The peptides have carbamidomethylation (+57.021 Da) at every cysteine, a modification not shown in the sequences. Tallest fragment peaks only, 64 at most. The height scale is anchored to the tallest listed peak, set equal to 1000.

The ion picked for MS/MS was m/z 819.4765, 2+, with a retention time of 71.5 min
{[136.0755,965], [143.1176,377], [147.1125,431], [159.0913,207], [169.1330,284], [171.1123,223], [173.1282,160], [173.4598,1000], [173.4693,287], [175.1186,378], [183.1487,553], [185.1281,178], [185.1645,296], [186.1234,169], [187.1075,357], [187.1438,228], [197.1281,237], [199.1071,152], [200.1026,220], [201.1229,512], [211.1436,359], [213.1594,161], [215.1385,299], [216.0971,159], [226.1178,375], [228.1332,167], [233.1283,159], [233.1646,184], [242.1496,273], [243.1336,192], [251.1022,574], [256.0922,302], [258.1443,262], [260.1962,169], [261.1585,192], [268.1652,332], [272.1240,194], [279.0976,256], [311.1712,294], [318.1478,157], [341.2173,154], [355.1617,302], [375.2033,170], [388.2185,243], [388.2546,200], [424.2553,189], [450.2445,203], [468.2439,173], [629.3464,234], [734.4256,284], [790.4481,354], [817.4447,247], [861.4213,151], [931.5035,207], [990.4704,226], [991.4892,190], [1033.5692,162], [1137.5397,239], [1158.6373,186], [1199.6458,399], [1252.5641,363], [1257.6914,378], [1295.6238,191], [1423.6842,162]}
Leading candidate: GLPIVNLLELDKGEK
ID confidence: fairly confident
Formula: C74H128N18O23 | Theoretical neutral mass: 1636.9400 Da | Mass error: -0.9 ppm | Explained intensity: 16% | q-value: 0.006 | Order not shown by the fragments: G1-L2, N6-L7, L8-E14
Marked peaks:
143.12 → a(2)
147.11 → y(1)
171.11 → b(2)
258.14 → y(2)-H2O
268.17 → b(3)
629.35 → y(11)^2+
734.43 → y(13)^2+
931.50 → y(8)
1158.64 → y(10)
1257.69 → y(11)

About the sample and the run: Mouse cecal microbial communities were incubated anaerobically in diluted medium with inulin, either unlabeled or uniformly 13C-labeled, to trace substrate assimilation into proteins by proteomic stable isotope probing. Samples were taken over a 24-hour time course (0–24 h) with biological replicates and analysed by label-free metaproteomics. The enzyme used for digestion was trypsin. Peptides were fragmented with HCD and the spectra were recorded on Orbitrap Fusion.